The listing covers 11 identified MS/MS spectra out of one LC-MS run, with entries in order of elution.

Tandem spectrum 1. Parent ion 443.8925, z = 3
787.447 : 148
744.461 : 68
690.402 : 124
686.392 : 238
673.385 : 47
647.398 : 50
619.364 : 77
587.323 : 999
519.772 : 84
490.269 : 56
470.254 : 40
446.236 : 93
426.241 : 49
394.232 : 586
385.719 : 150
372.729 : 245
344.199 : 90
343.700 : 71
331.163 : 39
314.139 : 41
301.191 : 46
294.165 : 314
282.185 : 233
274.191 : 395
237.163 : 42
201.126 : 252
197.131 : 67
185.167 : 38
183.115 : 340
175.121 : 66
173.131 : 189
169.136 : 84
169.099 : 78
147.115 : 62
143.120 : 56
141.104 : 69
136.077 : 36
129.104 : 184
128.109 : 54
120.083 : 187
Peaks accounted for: 175.121 (y1) | 470.254 (y4) | 446.236 (y8++) | 519.772 (y9++) | 120.083 (immonium F)
Shortlist:
1. GSFFGLNHGHTR (prob. 0.90)
Matched intensity: 8% | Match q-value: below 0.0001

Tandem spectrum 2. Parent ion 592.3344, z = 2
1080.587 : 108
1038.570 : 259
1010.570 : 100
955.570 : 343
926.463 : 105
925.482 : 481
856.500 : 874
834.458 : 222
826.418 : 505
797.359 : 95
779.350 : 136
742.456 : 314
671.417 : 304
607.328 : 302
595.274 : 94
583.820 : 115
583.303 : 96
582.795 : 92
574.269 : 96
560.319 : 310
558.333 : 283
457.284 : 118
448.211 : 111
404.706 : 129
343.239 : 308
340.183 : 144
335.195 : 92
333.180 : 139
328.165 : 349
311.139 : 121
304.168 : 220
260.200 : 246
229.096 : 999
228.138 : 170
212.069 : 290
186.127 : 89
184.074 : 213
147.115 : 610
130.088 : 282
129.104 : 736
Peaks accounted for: 147.115 (y1) | 343.239 (y3) | 457.284 (y4) | 558.333 (y5) | 671.417 (y6) | 742.456 (y7) | 856.500 (y8) | 955.570 (y9) | 229.096 (b2) | 328.165 (b3) | 129.104 (y1-H2O) | 130.088 (y1-NH3) | 212.069 (b2-NH3) | 311.139 (b3-NH3) | 583.820 (prec-NH3++)
Shortlist:
1. NNVNALTNPVK (prob. 0.99)
Matched intensity: 57% | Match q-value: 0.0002

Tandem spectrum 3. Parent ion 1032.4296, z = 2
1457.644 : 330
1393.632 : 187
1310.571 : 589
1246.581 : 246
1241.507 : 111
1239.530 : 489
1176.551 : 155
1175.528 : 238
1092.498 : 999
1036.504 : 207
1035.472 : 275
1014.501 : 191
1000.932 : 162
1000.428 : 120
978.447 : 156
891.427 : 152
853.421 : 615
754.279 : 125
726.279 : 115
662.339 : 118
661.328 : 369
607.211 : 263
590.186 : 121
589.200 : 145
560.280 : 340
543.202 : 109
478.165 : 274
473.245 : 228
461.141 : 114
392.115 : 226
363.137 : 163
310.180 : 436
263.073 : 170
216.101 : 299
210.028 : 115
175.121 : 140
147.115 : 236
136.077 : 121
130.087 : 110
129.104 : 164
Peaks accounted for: 147.115 (y1) | 310.180 (y2) | 473.245 (y3) | 560.280 (y4) | 661.328 (y5) | 891.427 (y7) | 978.447 (y8) | 1035.472 (y9) | 1092.498 (y10) | 1239.530 (y11) | 1310.571 (y12) | 1457.644 (y13) | 216.101 (b2) | 363.137 (b3) | 478.165 (b4) | 607.211 (b5) | 754.279 (b6) | 129.104 (y1-H2O) | 130.087 (y1-NH3) | 1175.528 (y11-CH4SO) | 1246.581 (y12-CH4SO) | 461.141 (b4-NH3) | 589.200 (b5-H2O) | 590.186 (b5-NH3) | 1000.428 (prec-CH4SO++) | 263.073 (M(ox)D internal) | 392.115 (M(ox)DE internal) | 136.077 (immonium Y) | 1000.932 (prec-CH4SO++ iso1)
Shortlist:
1. TNM(ox)DEFAM(ox)GGSTETSYYK (prob. 0.99)
Matched intensity: 79% | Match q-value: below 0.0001

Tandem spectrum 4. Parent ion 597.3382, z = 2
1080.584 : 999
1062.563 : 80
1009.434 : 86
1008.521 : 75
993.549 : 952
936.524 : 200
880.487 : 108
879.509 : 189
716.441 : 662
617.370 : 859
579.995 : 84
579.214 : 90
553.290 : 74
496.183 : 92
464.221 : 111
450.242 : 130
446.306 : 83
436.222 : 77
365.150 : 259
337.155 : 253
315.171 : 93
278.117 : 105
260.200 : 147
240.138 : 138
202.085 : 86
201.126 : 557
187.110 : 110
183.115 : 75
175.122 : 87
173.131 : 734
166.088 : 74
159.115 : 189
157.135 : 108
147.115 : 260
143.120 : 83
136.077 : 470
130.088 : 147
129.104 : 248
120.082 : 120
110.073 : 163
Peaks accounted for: 147.115 (y1) | 260.200 (y2) | 446.306 (y4) | 617.370 (y6) | 716.441 (y7) | 879.509 (y8) | 936.524 (y9) | 993.549 (y10) | 1080.584 (y11) | 201.126 (b2) | 315.171 (b4) | 129.104 (y1-H2O) | 130.088 (y1-NH3) | 1062.563 (y11-H2O) | 183.115 (b2-H2O) | 240.138 (b3-H2O) | 173.131 (a2) | 159.115 (SV-CO internal) | 187.110 (SV internal) | 202.085 (NS internal) | 278.117 (GGY internal) | 365.150 (SGGY internal) | 136.077 (immonium Y)
Shortlist:
1. ISGGYVGNSVLK (prob. 0.99)
Matched intensity: 81% | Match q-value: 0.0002

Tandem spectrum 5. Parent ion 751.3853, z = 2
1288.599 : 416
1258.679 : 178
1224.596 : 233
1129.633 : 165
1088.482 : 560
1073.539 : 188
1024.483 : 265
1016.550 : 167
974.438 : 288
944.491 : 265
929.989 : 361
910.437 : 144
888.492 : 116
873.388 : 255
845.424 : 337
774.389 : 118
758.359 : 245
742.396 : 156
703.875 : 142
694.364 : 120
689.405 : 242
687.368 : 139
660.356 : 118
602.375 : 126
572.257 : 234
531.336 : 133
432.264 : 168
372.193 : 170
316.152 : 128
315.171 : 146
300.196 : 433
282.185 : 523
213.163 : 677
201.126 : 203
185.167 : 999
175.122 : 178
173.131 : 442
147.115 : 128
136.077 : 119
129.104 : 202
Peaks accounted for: 175.122 (y1) | 774.389 (y6) | 845.424 (y7) | 944.491 (y8) | 1073.539 (y9) | 316.152 (b3)
Shortlist:
1. VDTLEVAEENQVR (prob. 0.90)
Matched intensity: 12% | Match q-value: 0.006
Probable co-eluting peptide: IVSINTDSVYM(ox)SR [z=2] - 213.163 (b2) | 300.196 (b3) | 572.257 (y4) | 758.359 (y6) | 873.388 (y7) | 974.438 (y8) | 1088.482 (y9) | 1288.599 (y11)

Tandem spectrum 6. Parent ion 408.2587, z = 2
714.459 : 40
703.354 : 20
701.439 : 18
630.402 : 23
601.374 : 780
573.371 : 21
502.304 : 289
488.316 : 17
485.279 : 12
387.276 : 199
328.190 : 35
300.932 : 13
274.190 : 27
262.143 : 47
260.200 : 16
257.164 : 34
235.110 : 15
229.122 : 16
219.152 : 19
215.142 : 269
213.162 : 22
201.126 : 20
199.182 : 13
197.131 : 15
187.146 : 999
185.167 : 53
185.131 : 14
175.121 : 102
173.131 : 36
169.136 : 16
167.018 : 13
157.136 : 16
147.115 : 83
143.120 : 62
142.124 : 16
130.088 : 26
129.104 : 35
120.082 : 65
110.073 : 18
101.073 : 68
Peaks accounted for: 175.121 (y1) | 274.190 (y2) | 387.276 (y3) | 502.304 (y4) | 601.374 (y5) | 714.459 (y6) | 215.142 (b2) | 257.164 (y2-NH3) | 485.279 (y4-NH3) | 197.131 (b2-H2O) | 187.146 (a2) | 185.167 (LV-CO internal) | 201.126 (DI-CO internal) | 213.162 (LV internal) | 229.122 (DI internal) | 328.190 (LVD internal)
Shortlist:
1. TLVDIVR (prob. 0.99)
Matched intensity: 81% | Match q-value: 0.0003

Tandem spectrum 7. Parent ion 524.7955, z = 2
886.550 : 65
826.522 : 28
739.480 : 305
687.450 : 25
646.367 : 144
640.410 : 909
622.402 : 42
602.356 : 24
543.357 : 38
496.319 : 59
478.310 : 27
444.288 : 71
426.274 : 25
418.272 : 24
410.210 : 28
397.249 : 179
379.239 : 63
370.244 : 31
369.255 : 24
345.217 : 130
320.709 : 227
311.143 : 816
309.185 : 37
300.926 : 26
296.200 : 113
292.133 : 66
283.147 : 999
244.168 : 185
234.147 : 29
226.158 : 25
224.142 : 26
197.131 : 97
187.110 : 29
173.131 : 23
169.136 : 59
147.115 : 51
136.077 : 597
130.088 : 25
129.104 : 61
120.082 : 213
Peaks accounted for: 147.115 (y1) | 234.147 (y2) | 687.450 (y6) | 129.104 (y1-H2O) | 130.088 (y1-NH3)
Shortlist:
1. M(ox)DVINLISK (prob. 0.90)
Matched intensity: 3% | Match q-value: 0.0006

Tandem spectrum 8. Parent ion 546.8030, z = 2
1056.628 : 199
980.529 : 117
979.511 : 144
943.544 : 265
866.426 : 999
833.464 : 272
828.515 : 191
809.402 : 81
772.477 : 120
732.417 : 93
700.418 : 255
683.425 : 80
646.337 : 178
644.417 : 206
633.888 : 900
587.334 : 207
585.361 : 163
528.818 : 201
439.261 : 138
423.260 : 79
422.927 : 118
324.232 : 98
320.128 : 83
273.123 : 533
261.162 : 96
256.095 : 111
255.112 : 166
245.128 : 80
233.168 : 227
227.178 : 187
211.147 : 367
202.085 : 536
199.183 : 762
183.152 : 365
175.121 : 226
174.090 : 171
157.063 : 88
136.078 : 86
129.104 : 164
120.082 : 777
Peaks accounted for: 175.121 (y1) | 646.337 (y5) | 809.402 (y6) | 866.426 (y7) | 979.511 (y8) | 227.178 (b2) | 273.123 (y2-NH3) | 199.183 (a2) | 136.078 (immonium Y)
Shortlist:
1. IIGYGWLDR (prob. 0.99)
Matched intensity: 32% | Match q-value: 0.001

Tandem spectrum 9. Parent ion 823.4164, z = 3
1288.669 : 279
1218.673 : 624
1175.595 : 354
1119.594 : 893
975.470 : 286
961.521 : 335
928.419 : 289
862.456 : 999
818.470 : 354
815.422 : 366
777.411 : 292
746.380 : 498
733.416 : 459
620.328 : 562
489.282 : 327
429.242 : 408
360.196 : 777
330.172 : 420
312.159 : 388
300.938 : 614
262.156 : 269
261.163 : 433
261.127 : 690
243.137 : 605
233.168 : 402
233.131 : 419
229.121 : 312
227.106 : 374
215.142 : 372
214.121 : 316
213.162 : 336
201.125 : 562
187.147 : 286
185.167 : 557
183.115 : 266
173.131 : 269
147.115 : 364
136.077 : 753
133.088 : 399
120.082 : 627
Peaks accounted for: 262.156 (y2) | 489.282 (y4) | 620.328 (y5) | 733.416 (y6) | 862.456 (y7) | 961.521 (y8) | 1119.594 (y10) | 261.163 (b2) | 746.380 (b6) | 233.168 (a2) | 312.159 (TVE-H2O internal) | 330.172 (TVE internal) | 120.082 (immonium F) | 136.077 (immonium Y)
Shortlist:
1. LFEQEVPEVYDGTVEIMNISR (prob. 0.90)
Matched intensity: 41% | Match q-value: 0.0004

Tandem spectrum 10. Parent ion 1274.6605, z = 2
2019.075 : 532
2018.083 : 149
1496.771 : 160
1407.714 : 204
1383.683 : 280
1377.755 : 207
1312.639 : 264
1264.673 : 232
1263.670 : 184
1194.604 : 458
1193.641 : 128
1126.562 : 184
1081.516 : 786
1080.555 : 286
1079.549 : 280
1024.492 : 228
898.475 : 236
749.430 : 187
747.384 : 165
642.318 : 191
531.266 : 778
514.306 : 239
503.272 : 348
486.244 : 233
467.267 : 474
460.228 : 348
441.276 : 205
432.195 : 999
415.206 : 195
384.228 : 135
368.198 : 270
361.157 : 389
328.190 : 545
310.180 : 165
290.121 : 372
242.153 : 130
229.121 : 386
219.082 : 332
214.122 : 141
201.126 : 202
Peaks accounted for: 749.430 (y7) | 1079.549 (y11) | 1263.670 (y13) | 2018.083 (y21) | 219.082 (b2) | 290.121 (b3) | 361.157 (b4) | 432.195 (b5) | 531.266 (b6) | 368.198 (b5-CH4SO) | 467.267 (b6-CH4SO) | 503.272 (a6) | 214.122 (AAA internal) | 242.153 (AAV internal) | 1080.555 (y11 iso1) | 1264.673 (y13 iso1)
Shortlist:
1. M(ox)AAAAVPASDTAVIAISAGDGVADLFK (prob. 0.90)
Matched intensity: 45% | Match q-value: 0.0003

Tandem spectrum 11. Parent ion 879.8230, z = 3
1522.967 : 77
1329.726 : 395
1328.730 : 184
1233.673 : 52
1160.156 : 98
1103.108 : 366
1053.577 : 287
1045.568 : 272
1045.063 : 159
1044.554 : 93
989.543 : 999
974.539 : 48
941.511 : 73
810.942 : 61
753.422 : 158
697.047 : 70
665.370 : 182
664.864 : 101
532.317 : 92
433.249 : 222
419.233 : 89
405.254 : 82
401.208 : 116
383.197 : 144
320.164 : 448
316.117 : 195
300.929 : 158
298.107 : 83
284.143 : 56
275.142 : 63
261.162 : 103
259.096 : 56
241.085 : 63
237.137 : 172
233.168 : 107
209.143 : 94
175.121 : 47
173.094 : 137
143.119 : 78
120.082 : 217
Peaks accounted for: 175.121 (y1) | 753.422 (y13++) | 810.942 (y14++) | 989.543 (y17++) | 1053.577 (y18++) | 1103.108 (y19++) | 173.094 (b2) | 320.164 (b3) | 433.249 (b4) | 532.317 (b5) | 1045.063 (y18-NH3++) | 405.254 (a4) | 233.168 (FI-CO internal) | 261.162 (FI internal) | 419.233 (ALFS internal) | 120.082 (immonium F) | 1045.568 (y18-NH3++ iso1)
Shortlist:
1. TAFIVQPLFDYLSQPRPAALFSR (prob. 0.90)
Matched intensity: 59% | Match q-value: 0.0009

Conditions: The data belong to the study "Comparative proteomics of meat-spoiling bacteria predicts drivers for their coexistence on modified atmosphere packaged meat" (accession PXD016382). Experimental condition: material: bacterial cells; medium: meat simulation medium; time: exponential growth phase. The digesting enzyme was trypsin. Fragmentation: HCD; instrument: Q Exactive HF-X.